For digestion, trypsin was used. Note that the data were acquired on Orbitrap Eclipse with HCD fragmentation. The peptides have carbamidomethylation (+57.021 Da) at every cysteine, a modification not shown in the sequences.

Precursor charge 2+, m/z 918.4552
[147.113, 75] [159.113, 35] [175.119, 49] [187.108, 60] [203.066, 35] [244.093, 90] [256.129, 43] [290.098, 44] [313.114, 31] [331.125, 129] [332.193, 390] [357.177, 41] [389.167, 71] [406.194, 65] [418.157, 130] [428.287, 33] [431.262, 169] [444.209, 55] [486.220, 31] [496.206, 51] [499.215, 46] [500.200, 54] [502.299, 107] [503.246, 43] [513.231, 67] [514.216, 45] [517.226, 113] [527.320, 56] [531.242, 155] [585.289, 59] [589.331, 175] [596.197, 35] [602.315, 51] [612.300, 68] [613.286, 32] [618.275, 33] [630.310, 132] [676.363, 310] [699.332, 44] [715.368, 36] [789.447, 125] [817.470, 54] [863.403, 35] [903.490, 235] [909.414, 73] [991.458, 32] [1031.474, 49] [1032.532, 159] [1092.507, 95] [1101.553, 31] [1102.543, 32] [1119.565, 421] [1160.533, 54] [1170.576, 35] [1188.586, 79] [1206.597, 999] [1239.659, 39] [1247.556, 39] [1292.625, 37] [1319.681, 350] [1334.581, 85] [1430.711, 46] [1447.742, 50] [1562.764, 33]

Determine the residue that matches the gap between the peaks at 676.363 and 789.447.
Between the peaks lies a gap of 113.084, matching leucine or isoleucine (L/I), for which the residue mass is 113.084.

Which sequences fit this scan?
VSSDQLSSENLSSAVGQK, almost certain, 99%

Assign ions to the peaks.
y12	1206.597
y11	1119.565
y3	332.193
y13	1319.681
y7	676.363
y9	903.490
y6	589.331
y4	431.262
y10	1032.532
b6	630.310
int. SSDQ	418.157
int. SDQ	331.125
y8	789.447
b5	517.226
y5	502.299
int. DQ	244.093
y12-H2O	1188.586
y1	147.113
b4	389.167
b6-H2O	612.300
b2	187.108
int. SDQL	444.209
b5-NH3	500.200
b11	1160.533
a6	602.315
y14	1447.742
y14-NH3	1430.711
b5-H2O	499.215
b7-H2O	699.332
int. SSD	290.098
b3-H2O	256.129
int. DQL	357.177
y14-H2O++	715.368
int. SD	203.066
a2	159.113
y15	1562.764
y11-NH3	1102.543
b6-NH3	613.286
int. SDQ-H2O	313.114
y11-H2O	1101.553